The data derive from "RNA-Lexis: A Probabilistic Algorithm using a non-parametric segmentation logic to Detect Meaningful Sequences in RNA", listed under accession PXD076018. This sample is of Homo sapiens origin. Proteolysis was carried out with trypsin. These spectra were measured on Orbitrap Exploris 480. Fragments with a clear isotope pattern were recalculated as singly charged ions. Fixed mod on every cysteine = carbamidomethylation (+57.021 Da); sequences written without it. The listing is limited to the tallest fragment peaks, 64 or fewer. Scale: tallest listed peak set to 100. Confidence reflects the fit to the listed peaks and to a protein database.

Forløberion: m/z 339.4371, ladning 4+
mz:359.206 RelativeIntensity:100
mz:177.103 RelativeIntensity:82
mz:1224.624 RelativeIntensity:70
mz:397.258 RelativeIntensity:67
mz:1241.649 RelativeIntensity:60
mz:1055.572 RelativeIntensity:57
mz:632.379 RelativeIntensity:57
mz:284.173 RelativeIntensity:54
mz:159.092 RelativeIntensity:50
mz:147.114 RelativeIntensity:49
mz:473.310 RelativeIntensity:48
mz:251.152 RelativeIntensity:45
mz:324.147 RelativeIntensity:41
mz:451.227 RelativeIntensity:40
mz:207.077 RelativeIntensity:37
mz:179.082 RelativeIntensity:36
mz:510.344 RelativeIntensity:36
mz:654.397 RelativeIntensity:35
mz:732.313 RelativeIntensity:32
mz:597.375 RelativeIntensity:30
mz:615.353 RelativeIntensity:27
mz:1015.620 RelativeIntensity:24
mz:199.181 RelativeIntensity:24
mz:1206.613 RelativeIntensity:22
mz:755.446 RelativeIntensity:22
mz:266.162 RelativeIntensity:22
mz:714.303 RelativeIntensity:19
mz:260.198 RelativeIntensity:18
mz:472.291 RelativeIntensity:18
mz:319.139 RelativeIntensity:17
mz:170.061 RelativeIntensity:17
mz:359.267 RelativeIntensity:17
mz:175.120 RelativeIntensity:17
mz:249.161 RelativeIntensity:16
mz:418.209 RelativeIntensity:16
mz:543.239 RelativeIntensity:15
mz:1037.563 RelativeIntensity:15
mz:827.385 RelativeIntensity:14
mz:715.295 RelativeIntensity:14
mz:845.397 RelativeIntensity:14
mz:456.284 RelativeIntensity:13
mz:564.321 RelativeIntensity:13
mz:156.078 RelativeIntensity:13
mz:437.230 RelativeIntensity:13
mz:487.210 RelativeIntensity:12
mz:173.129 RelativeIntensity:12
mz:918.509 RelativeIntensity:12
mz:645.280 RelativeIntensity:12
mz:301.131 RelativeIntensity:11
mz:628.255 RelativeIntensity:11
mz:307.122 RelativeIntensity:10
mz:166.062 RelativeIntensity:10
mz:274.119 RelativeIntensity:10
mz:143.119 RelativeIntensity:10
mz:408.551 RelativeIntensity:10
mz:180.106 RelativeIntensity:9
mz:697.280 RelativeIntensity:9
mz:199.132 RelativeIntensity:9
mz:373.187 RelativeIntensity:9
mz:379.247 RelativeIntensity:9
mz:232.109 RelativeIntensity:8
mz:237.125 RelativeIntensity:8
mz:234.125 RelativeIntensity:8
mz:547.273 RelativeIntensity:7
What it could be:
- IWHYTGSILHK | 99%
Elemental formula: C65H95N17O15
Error: -0.0 ppm
Share of listed intensity explained: 40%
Bond coverage: 10 of 10
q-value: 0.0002
Protein: Eukaryotic translation initiation factor 2A (EIF2A, Q9BY44)
Organism: Homo sapiens
Stretches of unproven order: none
Fragment ions:
* 1224.624 = y10-NH3
* 397.258 = y3
* 1241.649 = y10
* 1055.572 = y9
* 284.173 = y2
* 159.092 = Imm-W
* 147.114 = y1
* 510.344 = y4
* 654.397 = y6
* 597.375 = y5
* 755.446 = y7
* 266.162 = y2-H2O
* 1037.563 = y9-H2O
* 827.385 = b7-H2O
* 845.397 = b7
* 437.230 = b3
* 487.210 = WHY internal
* 918.509 = y8
* 199.132 = y3 2+
* 379.247 = y3-H2O